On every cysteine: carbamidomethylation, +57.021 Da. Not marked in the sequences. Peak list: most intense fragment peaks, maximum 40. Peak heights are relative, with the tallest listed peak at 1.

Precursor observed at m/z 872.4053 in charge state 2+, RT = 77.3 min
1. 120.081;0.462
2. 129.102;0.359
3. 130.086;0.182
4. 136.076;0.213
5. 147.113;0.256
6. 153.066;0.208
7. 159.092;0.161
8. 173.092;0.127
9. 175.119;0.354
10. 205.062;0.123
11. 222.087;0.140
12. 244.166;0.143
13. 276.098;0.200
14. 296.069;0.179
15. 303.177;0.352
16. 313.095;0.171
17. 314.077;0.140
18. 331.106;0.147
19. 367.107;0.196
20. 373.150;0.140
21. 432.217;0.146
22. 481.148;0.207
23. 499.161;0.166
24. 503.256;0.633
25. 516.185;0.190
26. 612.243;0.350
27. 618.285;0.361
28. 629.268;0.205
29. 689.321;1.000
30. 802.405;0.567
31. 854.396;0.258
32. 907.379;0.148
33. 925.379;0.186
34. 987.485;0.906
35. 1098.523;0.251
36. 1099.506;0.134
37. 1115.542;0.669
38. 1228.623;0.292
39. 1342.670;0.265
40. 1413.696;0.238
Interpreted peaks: none
Proposed sequence: none found
Observed mass: 1742.796 Da

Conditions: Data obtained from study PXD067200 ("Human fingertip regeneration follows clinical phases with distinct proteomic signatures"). The sample comes from Homo sapiens. Sample details: material: wound fluid; clinical group: fingertip amputation wound; treatment: silicone finger cap. Protease for the digest: trypsin. Analysis was carried out on Q Exactive HF.